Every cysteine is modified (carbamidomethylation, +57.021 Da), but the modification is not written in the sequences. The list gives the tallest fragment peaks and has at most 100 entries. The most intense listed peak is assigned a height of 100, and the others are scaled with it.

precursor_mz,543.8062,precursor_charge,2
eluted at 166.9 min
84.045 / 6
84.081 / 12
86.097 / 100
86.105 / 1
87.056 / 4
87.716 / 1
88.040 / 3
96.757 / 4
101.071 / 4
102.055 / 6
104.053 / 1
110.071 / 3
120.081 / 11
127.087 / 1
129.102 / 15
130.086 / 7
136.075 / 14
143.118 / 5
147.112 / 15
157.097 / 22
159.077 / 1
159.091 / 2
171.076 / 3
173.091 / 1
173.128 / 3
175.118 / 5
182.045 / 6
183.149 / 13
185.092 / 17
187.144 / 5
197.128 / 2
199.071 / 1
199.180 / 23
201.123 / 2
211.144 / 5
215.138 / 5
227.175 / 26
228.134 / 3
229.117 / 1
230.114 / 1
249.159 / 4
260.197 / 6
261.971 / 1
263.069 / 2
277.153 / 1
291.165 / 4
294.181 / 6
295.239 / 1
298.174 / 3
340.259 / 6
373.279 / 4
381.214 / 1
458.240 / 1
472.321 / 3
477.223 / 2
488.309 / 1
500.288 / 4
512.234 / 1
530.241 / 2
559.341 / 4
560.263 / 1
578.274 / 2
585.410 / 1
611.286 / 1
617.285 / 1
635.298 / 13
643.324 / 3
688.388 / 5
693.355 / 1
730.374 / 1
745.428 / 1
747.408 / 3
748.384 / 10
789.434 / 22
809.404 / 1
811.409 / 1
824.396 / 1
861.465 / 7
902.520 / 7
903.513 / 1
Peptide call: SPITEADLLK (99%)
Mods: none | Formula: C48H83N11O17 | Calculated mass: 1085.5968 Da | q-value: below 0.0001
Fragment ions: 84.045 = immonium E-H2O; 84.081 = immonium K-NH3; 86.097 = immonium L/I; 88.040 = immonium D; 102.055 = immonium E; 129.102 = y(1)-H2O+; 130.086 = y(1)-NH3+; 147.112 = y(1)+; 157.097 = a(2)+; 183.149 = internal PI-CO; 185.092 = b(2)+; 187.144 = internal IT-CO; 197.128 = internal IT-H2O; 199.180 = internal LL-CO; 201.123 = internal DL-CO; 211.144 = internal PI; 215.138 = internal IT; 227.175 = internal LL; 229.117 = internal DL; 260.197 = y(2)+; 298.174 = b(3)+; 373.279 = y(3)+; 381.214 = b(4)-H2O+; 488.309 = y(4)+; 500.288 = y(9)++; 559.341 = y(5)+; 688.388 = y(6)+; 789.434 = y(7)+; 809.404 = b(8)-H2O+; 902.520 = y(8)+

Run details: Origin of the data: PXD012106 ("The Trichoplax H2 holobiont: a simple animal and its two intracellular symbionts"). This one is from Trichoplax sp. H2. Sample conditions: material: whole animals. Enzymatic digestion was performed using trypsin. Tandem mass spectra were obtained on Q Exactive by means of HCD fragmentation.